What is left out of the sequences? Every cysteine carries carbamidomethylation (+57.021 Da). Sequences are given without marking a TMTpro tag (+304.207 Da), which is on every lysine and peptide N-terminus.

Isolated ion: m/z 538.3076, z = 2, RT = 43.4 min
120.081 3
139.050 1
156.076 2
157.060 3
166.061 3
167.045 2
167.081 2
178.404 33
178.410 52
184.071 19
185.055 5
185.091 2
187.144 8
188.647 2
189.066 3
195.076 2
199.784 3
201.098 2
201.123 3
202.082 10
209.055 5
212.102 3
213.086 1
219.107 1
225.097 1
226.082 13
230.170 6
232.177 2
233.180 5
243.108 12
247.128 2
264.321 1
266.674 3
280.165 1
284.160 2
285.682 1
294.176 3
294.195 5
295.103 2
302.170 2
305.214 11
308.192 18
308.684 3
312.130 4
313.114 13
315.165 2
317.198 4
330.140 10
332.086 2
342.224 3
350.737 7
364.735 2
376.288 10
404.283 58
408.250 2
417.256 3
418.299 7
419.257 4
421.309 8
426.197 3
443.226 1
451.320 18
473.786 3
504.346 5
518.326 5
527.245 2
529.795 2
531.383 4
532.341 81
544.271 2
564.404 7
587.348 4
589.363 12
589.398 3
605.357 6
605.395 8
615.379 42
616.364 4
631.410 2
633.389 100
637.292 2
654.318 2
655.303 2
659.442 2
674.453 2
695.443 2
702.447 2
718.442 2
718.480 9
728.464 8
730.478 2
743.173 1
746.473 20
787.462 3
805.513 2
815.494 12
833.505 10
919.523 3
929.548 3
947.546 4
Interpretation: LSQLSSH (strong, 95%)
Theoretical neutral mass: 1074.5994 Da; Explained intensity: 33%; Bond coverage: 5 of 6; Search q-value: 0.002; Protein: F-box only protein 3 (FBXO3, Q9UK99); Protein positions: 43-49; Peptide ends: one end was not made by the enzyme
Peak annotations: 156.076 (y1+) | 225.097 (y2-H2O+) | 243.108 (y2+) | 305.214 (cleaved tag) | 312.130 (y3-H2O+) | 330.140 (y3+) | 418.299 (b1+) | 443.226 (y4+) | 529.795 (p-NH3++) | 605.395 (a3+) | 615.379 (b3-H2O+) | 616.364 (b3-NH3+) | 633.389 (b3+) | 718.480 (a4+) | 728.464 (b4-H2O+) | 746.473 (b4+) | 805.513 (a5+) | 815.494 (b5-H2O+) | 833.505 (b5+)

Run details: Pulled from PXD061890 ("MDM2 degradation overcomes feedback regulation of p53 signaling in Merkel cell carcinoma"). Origin (species): Homo sapiens. The peptides result from digestion with trypsin. Instrument and fragmentation method: Orbitrap Fusion Lumos, HCD.